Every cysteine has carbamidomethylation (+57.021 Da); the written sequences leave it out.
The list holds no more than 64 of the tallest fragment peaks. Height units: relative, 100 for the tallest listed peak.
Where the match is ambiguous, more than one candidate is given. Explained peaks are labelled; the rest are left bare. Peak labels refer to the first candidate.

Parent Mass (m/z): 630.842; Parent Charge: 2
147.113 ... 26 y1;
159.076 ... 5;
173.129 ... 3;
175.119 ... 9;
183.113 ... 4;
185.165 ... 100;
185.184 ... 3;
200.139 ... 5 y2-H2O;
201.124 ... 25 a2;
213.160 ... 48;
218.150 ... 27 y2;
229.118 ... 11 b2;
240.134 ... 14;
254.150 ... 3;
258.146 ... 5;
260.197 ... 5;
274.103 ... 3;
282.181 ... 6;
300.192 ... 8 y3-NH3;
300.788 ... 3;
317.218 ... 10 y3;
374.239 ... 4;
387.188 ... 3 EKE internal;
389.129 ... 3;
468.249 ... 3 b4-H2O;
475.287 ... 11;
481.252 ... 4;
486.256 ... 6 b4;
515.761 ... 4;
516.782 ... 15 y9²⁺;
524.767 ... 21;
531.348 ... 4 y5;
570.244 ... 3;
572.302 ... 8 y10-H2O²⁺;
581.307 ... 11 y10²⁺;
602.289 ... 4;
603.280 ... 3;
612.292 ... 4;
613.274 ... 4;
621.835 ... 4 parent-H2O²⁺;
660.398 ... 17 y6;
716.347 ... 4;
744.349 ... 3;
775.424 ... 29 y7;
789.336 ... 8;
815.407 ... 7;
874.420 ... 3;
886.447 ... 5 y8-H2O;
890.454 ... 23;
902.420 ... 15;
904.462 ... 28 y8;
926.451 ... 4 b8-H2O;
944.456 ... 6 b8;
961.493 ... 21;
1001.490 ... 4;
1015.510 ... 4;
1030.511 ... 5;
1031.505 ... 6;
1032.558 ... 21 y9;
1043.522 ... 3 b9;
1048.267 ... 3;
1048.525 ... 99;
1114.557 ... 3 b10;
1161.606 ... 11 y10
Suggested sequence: VEKEDETLVAK
Probability: 90%
Modifications: none
Molecular formula: C54H93N13O21
Theoretical neutral mass: 1259.6609 Da
Intensity explained: 38%
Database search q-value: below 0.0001
Precursor neutral mass: 1259.669 Da

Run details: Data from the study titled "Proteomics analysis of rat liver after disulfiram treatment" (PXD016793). The specimen is from Rattus norvegicus. Sample conditions: strain: Sprague-Dawley; material: liver; treatment: disulfiram; dose: 100 mg/kg body weight; medium: standard diet; time: 12 weeks. The proteins underwent trypsin digestion. Tandem mass spectra were obtained on Q Exactive by means of HCD fragmentation.